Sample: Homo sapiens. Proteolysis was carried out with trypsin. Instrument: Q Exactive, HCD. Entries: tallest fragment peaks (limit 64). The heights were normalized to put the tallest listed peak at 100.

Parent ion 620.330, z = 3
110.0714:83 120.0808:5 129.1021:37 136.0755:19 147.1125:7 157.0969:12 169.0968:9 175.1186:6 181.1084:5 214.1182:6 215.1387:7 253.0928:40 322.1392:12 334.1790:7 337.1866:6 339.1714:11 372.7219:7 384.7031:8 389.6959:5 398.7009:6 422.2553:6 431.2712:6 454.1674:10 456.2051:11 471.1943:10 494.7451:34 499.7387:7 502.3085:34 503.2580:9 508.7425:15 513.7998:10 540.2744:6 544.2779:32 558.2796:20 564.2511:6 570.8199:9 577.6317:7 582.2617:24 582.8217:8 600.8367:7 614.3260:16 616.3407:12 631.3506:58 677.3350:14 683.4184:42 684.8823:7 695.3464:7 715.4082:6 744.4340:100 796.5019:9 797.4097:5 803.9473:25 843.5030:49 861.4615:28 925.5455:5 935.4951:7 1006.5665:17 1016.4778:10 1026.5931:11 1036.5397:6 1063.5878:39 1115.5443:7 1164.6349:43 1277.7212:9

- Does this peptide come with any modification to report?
  No, nothing to report.

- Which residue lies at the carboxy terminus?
  The residue is lysine (K).

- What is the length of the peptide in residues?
  The peptide has 17 residues.

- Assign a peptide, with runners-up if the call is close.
  HDGGSKITGYVIEAQRK
Estimated probability: 0.99
Other candidates: nothing close

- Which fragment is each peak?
  y1 147.11, y3 431.27, y4 502.31, y5 631.35, y6 744.43, y6^2 372.72, y7 843.50, y7^2 422.26, y8 1006.57, y9 1063.59, y10 1164.63, y10^2 582.82, y11 1277.72, y15^2 803.95, y16^2 861.46, b2 253.09, b5 454.17, b6 582.26, b7 695.35, b8^2 398.70, b10 1016.48, b10^2 508.74, b11 1115.54, b11^2 558.28, y1-18 129.10, b6-18 564.25, b7-18 677.34, b7-18^2 339.17, b8-18^2 389.70, b10-18^2 499.74, precursor-18^3 614.33, internal IT 215.14, internal TGY 322.14, imm(H) 110.07, imm(Y) 136.08